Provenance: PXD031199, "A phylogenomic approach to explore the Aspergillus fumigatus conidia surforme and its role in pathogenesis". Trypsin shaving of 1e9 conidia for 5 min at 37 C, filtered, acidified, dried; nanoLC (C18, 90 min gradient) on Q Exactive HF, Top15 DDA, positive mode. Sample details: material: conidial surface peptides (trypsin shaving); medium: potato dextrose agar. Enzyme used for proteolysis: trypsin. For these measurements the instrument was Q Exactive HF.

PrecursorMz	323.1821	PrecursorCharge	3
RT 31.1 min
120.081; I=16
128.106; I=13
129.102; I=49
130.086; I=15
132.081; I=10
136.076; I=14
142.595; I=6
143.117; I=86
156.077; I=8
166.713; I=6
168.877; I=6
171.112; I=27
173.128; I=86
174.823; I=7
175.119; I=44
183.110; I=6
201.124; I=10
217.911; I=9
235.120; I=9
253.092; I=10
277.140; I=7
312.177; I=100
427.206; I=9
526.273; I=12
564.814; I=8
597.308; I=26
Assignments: 175.12 [y1 +R] | 312.18 [y2 +H] | 427.21 [y3 +D] | 526.27 [y4 +V] | 597.31 [y5 +A] | 201.12 [b2 +TV] | 183.11 [b2-H2O] | 173.13 [a2] | 143.12 [internal-GI-CO] | 171.11 [internal-GI] | 253.09 [internal-DH]
Top hit: TVGIAVDHR
Match confidence: 0.99
Explained intensity: 70% | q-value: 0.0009